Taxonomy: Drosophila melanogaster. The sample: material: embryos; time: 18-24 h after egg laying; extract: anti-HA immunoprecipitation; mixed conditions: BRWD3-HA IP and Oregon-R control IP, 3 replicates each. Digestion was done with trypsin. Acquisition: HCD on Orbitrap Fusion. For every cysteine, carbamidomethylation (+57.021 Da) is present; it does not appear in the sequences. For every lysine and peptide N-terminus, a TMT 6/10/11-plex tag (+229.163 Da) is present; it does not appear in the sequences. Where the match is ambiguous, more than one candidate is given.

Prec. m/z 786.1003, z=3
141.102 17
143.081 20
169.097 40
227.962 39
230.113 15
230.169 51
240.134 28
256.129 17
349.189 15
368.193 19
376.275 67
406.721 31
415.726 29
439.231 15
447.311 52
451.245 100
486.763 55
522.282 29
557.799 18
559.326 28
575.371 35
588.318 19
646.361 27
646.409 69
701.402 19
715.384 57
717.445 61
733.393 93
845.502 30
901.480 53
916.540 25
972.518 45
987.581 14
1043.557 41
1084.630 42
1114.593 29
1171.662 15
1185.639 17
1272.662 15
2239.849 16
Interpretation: SIESSPAAAAASPAAQAAQAK (confidence 99%)
Modifications: only the fixed ones
Chemical formula: C95[13C]8H172N26[15N]2O34
Explained intensity: 74%
Bond coverage: 17 of 20
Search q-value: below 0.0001
Organism: Drosophila melanogaster
Observed mass: 2355.279 Da
Order taken from the database: S1-E3, P6-A7
Peak labels: 141.102 [internal PA-CO]; 143.081 [internal AA]; 169.097 [internal PA]; 230.113 [internal AAS]; 230.169 [cleaved tag]; 240.134 [internal PAA]; 256.129 [internal SPA]; 368.193 [internal PAAQ]; 376.275 [y1]; 439.231 [internal PAAQA]; 447.311 [y2]; 559.326 [b3]; 575.371 [y3]; 646.361 [b4]; 646.409 [y4]; 715.384 [b5-H2O]; 717.445 [y5]; 733.393 [b5]; 845.502 [y6]; 901.480 [b7]; 916.540 [y7]; 972.518 [b8]; 987.581 [y8]; 1043.557 [b9]; 1084.630 [y9]; 1114.593 [b10]; 1171.662 [y10]; 1185.639 [b11]; 1272.662 [b12]